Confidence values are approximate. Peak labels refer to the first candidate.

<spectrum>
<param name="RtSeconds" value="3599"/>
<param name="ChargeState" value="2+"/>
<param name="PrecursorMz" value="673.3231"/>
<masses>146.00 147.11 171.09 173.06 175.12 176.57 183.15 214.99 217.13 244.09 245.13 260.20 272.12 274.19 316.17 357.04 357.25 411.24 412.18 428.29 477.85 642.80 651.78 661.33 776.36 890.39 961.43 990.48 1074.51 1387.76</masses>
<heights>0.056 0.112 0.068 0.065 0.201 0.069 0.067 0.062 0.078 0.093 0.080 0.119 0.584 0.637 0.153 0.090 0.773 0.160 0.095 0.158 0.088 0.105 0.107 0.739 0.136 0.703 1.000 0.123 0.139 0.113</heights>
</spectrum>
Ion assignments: [(175.12, "y1 +R"), (274.19, "y2 +V"), (661.33, "y6"), (776.36, "y7 +D"), (890.39, "y8 +N"), (961.43, "y9 +A"), (1074.51, "y10 +L"), (173.06, "b2 +GD"), (272.12, "b3 +V")]
Likeliest peptide: GDVLANDGTNDVR
Confidence: 99%
Modifications: none | Molecular formula: C53H88N18O23 | Calculated mass: 1344.6270 Da | Precursor mass error: +3.5 ppm | Matched intensity: 60% | Bond coverage: 8 of 12 | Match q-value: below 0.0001 | From protein: Putative YapH protein (yapH, Q6MNV0) | Protein's organism: Bdellovibrio bacteriovorus | Neutral mass: 1344.632 Da | Order taken from the database: G1-D2, G8-D11

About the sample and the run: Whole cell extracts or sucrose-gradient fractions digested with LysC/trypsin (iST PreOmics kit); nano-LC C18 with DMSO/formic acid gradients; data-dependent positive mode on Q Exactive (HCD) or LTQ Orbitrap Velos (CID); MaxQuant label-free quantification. Experimental condition: organism: Bdellovibrio bacteriovorus; material: cells; extract: whole cell extract; method: Q Exactive, HCD, 120 min gradient. Digestion protease: trypsin. MS/MS fragmentation: HCD.